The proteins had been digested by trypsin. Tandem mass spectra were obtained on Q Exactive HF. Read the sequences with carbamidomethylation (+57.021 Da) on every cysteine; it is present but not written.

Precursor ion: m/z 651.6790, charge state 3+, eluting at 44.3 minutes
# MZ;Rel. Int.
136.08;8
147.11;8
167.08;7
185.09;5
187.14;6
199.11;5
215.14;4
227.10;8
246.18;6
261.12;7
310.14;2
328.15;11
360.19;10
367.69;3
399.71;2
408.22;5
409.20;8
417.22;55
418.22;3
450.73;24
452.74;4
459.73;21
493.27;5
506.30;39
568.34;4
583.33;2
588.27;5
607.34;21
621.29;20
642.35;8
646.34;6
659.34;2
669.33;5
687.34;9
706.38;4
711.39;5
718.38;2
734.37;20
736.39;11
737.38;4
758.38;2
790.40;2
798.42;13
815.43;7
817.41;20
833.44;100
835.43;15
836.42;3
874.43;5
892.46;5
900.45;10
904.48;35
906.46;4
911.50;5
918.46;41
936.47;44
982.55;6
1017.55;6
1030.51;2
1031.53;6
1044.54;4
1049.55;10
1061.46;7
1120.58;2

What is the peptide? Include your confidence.
KAEEYLTTIAPETPYVK - 0.99

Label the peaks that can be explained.
imm Y at 136.08; y1 at 147.11; internal-LT-CO at 187.14; internal-TP at 199.11; internal-LT at 215.14; internal-PE at 227.10; y2 at 246.18; internal-PY at 261.12; internal-PET-H2O at 310.14; internal-PET at 328.15; internal-PYV at 360.19; b6^2 at 367.69; y7-H2O^2 at 408.22; y7^2 at 417.22; y8^2 at 452.74; b8-H2O^2 at 459.73; y4 at 506.30; internal-PETPY at 588.27; y5 at 607.34; b5 at 621.29; internal-PETPYV at 687.34; a6 at 706.38; y6-H2O at 718.38; b6 at 734.37; y6 at 736.39; y7-H2O at 815.43; b7-H2O at 817.41; y7 at 833.44; y8 at 904.48; b8-H2O at 918.46; b8 at 936.47; y9 at 1017.55; b9-H2O at 1031.53; b9 at 1049.55; b10 at 1120.58

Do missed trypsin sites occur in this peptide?
Cleavage did not occur after K1; the total is 1.